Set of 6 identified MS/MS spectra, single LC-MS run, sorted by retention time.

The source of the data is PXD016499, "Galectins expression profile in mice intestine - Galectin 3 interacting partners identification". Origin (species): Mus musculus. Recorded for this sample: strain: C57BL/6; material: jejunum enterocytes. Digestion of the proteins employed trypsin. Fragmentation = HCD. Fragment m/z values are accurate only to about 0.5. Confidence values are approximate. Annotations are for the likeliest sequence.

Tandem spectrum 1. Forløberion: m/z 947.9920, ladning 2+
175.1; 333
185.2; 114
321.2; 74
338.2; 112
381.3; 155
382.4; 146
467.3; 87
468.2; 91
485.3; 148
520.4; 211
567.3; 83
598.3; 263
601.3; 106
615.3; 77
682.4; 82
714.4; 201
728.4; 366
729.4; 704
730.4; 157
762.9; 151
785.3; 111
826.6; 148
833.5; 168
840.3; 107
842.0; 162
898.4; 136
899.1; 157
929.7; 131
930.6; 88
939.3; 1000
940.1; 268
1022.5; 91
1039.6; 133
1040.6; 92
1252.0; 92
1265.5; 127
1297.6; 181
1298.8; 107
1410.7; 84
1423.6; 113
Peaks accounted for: 175.1 [y1] | 338.2 [y2] | 485.3 [y3] | 598.3 [y4] | 826.6 [y6] | 1039.6 [y8] | 520.4 [y8^2+] | 842.0 [y15^2+] | 1297.6 [b13] | 1410.7 [b14] | 321.2 [y2-NH3] | 467.3 [y3-H2O] | 468.2 [y3-NH3] | 1022.5 [y8-NH3] | 1265.5 [y10-NH3] | 1423.6 [y12-NH3] | 185.2 [a2] | 939.3 [p-H2O^2+] | 1040.6 [y8 isotope]
Putative peptide: LVNGASANEGRVEIFYR
Est. probability: 0.99
Other possibilities: none found

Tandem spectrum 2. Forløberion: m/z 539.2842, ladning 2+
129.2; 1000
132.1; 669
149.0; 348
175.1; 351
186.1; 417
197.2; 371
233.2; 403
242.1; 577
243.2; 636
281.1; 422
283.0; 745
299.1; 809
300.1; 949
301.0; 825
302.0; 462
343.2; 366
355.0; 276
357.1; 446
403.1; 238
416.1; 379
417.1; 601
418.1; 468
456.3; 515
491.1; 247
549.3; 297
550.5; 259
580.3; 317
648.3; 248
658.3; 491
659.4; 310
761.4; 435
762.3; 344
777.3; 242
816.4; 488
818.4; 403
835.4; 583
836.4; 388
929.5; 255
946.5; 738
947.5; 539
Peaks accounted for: 132.1 [y1] | 836.4 [y8] | 242.1 [b2] | 343.2 [b3] | 456.3 [b4] | 658.3 [b6] | 761.4 [b7] | 818.4 [b8] | 946.5 [b9] | 299.1 [y3-H2O] | 403.1 [y4-NH3] | 929.5 [b9-NH3] | 947.5 [b9 isotope]
Putative peptide: KITISDCGQL
Est. probability: 0.90
Other possibilities: none found

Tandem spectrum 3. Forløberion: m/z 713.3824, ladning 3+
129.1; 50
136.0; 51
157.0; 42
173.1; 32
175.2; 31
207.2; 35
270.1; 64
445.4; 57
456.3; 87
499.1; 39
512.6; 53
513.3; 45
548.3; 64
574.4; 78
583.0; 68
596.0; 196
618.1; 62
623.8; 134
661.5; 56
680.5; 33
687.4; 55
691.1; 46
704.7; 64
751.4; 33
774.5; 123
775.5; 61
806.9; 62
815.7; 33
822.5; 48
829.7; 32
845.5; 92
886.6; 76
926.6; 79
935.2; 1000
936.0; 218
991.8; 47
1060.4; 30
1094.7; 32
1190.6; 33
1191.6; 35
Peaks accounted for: 175.2 [y1] | 445.4 [y4] | 574.4 [y5] | 687.4 [y6] | 774.5 [y7] | 845.5 [y8] | 829.7 [y15^2+] | 886.6 [y16^2+] | 935.2 [y17^2+] | 623.8 [y17^3+] | 991.8 [y18^2+] | 157.0 [b2] | 270.1 [b3] | 129.1 [a2] | 775.5 [y7 isotope]
Putative peptide: GVIPNQSRAEQLASLEAAQR
Est. probability: 0.99
Other possibilities: none found

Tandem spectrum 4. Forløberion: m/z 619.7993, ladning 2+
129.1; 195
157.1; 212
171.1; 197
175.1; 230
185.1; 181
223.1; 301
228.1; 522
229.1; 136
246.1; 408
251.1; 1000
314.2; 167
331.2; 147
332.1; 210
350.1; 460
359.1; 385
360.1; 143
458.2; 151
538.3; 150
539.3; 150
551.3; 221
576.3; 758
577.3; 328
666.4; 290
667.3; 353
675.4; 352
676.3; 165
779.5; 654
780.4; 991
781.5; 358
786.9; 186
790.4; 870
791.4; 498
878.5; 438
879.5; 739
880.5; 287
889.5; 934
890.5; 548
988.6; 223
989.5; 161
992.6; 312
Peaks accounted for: 175.1 [y1] | 246.1 [y2] | 889.5 [y7] | 988.6 [y8] | 251.1 [b2] | 350.1 [b3] | 157.1 [y1-H2O] | 228.1 [y2-H2O] | 332.1 [b3-H2O] | 223.1 [a2] | 890.5 [y7 isotope] | 989.5 [y8 isotope]
Putative peptide: M[+15.9949]CVRAEMRAR
Est. probability: 0.90
Other possibilities: none found

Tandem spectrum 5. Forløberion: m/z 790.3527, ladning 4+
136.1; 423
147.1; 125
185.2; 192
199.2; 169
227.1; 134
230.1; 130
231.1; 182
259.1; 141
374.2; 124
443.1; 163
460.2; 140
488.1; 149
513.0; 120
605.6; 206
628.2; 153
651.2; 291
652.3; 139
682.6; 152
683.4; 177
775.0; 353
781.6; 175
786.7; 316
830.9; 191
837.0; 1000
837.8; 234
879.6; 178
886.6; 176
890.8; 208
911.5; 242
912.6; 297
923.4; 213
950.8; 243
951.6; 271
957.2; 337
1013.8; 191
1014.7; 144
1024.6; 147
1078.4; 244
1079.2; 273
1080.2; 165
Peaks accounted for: 147.1 [y1] | 683.4 [y6] | 911.5 [y8] | 1024.6 [y9] | 513.0 [y9^2+] | 781.6 [y14^2+] | 605.6 [y16^3+] | 775.0 [y20^3+] | 837.0 [y22^3+] | 259.1 [b2] | 374.2 [b3] | 488.1 [b4] | 651.2 [b5] | 231.1 [a2] | 460.2 [a4] | 136.1 [imm(Y)] | 652.3 [b5 isotope]
Putative peptide: [-17.0265]-QFDNYGEEFTMHDTIGCYLDIDKGHVK
Est. probability: 0.90
Other possibilities: none found

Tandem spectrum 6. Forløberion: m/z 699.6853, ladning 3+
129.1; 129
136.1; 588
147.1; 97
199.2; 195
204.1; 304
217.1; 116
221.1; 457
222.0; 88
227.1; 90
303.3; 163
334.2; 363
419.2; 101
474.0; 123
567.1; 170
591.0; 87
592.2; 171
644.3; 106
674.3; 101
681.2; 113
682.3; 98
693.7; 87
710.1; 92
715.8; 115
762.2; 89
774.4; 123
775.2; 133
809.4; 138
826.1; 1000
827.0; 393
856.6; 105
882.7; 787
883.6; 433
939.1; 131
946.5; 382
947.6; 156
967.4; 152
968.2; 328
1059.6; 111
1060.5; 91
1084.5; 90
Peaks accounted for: 147.1 [y1] | 204.1 [y2] | 303.3 [y3] | 809.4 [y7] | 946.5 [y8] | 474.0 [y8^2+] | 1059.6 [y9] | 644.3 [y11^2+] | 681.2 [b6] | 129.1 [y1-H2O] | 567.1 [y5 or b10-H2O^2+] | 693.7 [p-H2O^3+] | 136.1 [imm(Y)] | 1060.5 [y9 isotope]
Putative peptide: FGIICM[+15.9949]EDLIHEIYTVGK
Est. probability: 0.90
Other possibilities: none found